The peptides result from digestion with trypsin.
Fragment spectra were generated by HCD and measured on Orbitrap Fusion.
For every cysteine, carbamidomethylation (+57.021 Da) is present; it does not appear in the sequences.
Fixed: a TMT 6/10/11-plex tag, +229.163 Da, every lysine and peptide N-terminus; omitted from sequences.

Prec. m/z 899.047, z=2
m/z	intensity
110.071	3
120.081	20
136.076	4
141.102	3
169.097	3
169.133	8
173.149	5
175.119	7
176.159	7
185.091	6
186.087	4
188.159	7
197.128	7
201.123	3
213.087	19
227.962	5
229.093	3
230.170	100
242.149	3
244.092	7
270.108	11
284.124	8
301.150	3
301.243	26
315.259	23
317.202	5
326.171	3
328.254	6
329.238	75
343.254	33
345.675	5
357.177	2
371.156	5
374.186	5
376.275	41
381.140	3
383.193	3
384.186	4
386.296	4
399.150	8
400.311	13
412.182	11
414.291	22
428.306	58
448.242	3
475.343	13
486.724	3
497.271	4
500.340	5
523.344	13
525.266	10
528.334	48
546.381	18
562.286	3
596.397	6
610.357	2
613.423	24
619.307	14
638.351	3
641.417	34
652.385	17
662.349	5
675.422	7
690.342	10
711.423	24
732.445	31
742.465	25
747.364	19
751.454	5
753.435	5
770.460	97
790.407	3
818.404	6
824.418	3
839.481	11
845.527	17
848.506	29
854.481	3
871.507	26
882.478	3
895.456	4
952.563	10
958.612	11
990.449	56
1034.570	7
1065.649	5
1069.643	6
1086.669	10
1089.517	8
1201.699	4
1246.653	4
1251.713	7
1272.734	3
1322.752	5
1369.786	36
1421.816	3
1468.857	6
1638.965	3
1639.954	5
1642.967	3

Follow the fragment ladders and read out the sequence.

From precursor m/z 899.047 and charge 2+, the neutral mass comes to 1796.079 Da.

y series, read from the C-terminus, starting from water plus a proton (19.018):
y1 376.275: +357.257 = K(+229.16)
y2 475.343: +99.068 = V
y3 546.381: +71.038 = A
y4 675.422: +129.041 = E
y5 732.445: +57.023 = G
y6 845.527: +113.082 = L/I
y7 958.612: +113.085 = L/I
y8 1086.669: +128.057 = Q
y9 1201.699: +115.030 = D
y10 1272.734: +71.035 = A
y11 1369.786: +97.052 = P
y12 1468.857: +99.071 = V
Last y ion to whole peptide (MH+): 328.23 = V with the terminal +229.16

From the N-terminus, the b series, with one proton (1.007) as its origin:
b1 329.238: +328.231 = V with the terminal +229.16
b2 428.306: +99.068 = V
b4 596.397: +168.091 = a gap, perhaps A + P
b5 711.423: +115.026 = D
b6 839.481: +128.058 = Q
b7 952.563: +113.082 = L/I
b8 1065.649: +113.086 = L/I
b ion 1251.713: +186.064 = a gap, perhaps W, or A + D, or E + G
b ion 1322.752: +71.039 = A
b ion 1421.816: +99.064 = V
From the final b ion to the whole peptide (MH+ minus water): 357.26 = K(+229.16)

Match = VVPADQLLGEAVK, mass (calc.) = 1796.081 Da. The steps do not tell L from I, so the letters chosen there are not shown by the ladders.

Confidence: confident
Interpreted peaks: 230.170 [intact tag]; 329.238 [b1+]; 428.306 [b2+]; 376.275 [y1+]; 1369.786 [y11+]; 732.445 [y5+]; 301.243 [a1+]; 711.423 [b5+]; 546.381 [y3+]; 845.527 [y6+]; 400.311 [a2+]; 475.343 [y2+]; 412.182 [int PADQ]; 958.612 [y7+]; 839.481 [b6+]; 1086.669 [y8+]; 525.266 [int PADQL]; 952.563 [b7+]; 284.124 [int PAD]; 675.422 [y4+]; 1251.713 [b10+]; 1468.857 [y12+]; 596.397 [b4+]; 1069.643 [y8-NH3+]; 1065.649 [b8+]; 1322.752 [b11+]; 1201.699 [y9+]; 638.351 [int PADQLL]; 383.193 [int VPAD]; 1272.734 [y10+]; 1421.816 [b12+]; 357.177 [int DQL]